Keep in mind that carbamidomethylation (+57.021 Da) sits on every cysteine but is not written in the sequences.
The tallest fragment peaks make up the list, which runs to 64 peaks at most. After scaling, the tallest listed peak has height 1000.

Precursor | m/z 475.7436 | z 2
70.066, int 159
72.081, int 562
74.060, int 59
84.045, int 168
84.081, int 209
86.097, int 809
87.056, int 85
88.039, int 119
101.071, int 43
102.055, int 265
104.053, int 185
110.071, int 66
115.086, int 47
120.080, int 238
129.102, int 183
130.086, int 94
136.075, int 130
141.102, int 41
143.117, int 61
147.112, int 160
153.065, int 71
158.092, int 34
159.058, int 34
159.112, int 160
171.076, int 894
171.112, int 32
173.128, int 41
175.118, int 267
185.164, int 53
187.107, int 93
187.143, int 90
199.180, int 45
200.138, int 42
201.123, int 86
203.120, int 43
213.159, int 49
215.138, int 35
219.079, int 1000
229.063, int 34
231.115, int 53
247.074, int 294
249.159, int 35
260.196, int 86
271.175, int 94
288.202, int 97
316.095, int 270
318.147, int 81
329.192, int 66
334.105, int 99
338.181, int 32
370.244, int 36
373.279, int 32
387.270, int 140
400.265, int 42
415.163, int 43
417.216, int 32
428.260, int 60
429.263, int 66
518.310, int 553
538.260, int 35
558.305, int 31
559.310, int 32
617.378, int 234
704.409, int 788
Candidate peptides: {"DMSVMVLR": 0.99}
PTMs: none
Formula: C39H71N11O12S2
Calculated monoisotopic mass: 949.4725 Da
Precursor error: +0.1 ppm
Bond coverage: 6 of 7
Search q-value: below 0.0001
Protein match: protein-arginine deiminase (PADI1, A0A671YIK1)
Residues: 196-203
Neutral mass: 949.473 Da
Marked peaks: 72.08 = imm(V); 86.10 = imm(L/I); 88.04 = a1; 104.05 = imm(M); 158.09 = y1-NH3; 159.11 = internal SV-CO; 175.12 = y1; 185.16 = internal VL-CO; 187.11 = internal SV; 203.12 = internal VM-CO; 213.16 = internal VL; 219.08 = a2; 229.06 = b2-H2O; 231.12 = internal VM; 247.07 = b2; 271.18 = y2-NH3; 288.20 = y2; 316.10 = b3-H2O; 318.15 = internal MSV; 334.11 = b3; 370.24 = y3-NH3; 387.27 = y3; 415.16 = b4-H2O; 417.22 = internal SVMV; 518.31 = y4; 617.38 = y5; 704.41 = y6

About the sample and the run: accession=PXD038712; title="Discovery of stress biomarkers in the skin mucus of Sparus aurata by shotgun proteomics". Sample source (organism): Sparus aurata. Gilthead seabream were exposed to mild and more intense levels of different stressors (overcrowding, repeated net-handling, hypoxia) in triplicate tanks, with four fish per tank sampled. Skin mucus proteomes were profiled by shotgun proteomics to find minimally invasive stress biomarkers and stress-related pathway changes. Conditions of this sample: material: skin mucus; treatment: hypoxia. Proteins were digested with trypsin. The instrument used was Q Exactive.